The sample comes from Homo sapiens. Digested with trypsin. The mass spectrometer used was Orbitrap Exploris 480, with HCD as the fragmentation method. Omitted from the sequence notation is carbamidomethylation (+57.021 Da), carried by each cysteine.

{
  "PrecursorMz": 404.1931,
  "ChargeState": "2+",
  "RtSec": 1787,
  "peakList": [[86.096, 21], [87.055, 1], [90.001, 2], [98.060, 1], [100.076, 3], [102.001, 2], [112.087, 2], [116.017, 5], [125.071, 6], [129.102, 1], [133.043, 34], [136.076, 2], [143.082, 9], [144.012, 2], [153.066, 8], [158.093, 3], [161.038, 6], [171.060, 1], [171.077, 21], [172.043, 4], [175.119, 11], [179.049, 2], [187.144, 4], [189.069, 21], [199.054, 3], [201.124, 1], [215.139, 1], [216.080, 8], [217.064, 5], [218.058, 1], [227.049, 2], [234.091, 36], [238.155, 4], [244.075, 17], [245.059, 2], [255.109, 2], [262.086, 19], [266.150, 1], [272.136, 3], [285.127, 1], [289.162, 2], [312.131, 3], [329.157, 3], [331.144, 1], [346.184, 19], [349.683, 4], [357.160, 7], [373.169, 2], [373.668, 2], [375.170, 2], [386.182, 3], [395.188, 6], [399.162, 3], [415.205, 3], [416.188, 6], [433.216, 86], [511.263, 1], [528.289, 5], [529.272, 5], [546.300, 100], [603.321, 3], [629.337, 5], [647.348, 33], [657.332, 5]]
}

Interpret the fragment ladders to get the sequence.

A neutral mass of 806.372 Da follows from the precursor at m/z 404.1931 with charge 2+.

y ions read from the C-terminal end; the starting point is water plus a proton (19.018):
y1 175.119: +156.101 = R
y2 289.162: +114.043 = N
y3 346.184: +57.022 = G
y4 433.216: +87.032 = S
y5 546.300: +113.084 = L/I
y6 647.348: +101.048 = T
Whole peptide (MH+) minus the last y ion: 160.03 = C(+57.02)

b ladder, read from the N-terminal end, beginning with a proton (1.007):
b2 262.086: +261.079 = a gap, perhaps C(+57.02) + T, or M(+15.99) + N
b3 375.170: +113.084 = L/I

The peptide CTLSGNR is the match, with a theoretical mass of 806.370 Da. Telling L from I takes more than these masses.

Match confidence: almost certain
Peaks accounted for:
175.119	y1+
289.162	y2+
346.184	y3+
433.216	y4+
546.300	y5+
647.348	y6+
262.086	b2+
375.170	b3+
158.093	y1-NH3+
272.136	y2-NH3+
329.157	y3-NH3+
415.205	y4-H2O+
416.188	y4-NH3+
528.289	y5-H2O+
529.272	y5-NH3+
629.337	y6-H2O+
244.075	b2-H2O+
357.160	b3-H2O+
133.043	a1+
234.091	a2+
395.188	parent-H2O++
187.144	internal-TL-CO
201.124	internal-LS
215.139	internal-TL
86.096	imm(L/I)
87.055	imm(N)
112.087	imm(R-NH3)